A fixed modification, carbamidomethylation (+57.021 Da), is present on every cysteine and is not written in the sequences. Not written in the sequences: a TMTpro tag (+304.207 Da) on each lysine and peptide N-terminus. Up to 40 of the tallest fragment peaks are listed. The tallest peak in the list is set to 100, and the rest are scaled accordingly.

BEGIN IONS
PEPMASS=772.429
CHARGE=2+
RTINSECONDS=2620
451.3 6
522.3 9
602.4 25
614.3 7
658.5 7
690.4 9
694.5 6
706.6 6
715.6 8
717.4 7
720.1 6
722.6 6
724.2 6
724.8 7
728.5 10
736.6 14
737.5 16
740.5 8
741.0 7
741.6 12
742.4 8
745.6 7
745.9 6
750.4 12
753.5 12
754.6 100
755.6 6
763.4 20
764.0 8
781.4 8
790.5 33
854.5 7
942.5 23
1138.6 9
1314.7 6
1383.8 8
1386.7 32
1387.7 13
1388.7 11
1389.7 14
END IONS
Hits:
* TGQVHDTLAAAR (prob. 99%)
Modifications: only the fixed ones; Molecular formula: C59[13C]7H111N19[15N]2O21; Theoretical neutral mass: 1542.8439 Da; Explained intensity: 22%; Protein's organism: Streptomyces formicae
Peak labels: 602.4: y6, 717.4: y7, 854.5: y8, 1138.6: y11, 690.4: b4, 942.5: b6, 522.3: b7++, 614.3: b9++, 763.4: p-H2O++

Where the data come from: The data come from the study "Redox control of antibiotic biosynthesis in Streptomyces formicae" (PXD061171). The specimen is from Streptomyces formicae. Experimental condition: material: whole-cell biomass; medium: SFM agar; time: 5 days growth. Digest: trypsin. Data were collected with CID fragmentation on Orbitrap Eclipse. Expect fragment mass errors of up to 0.5 m/z.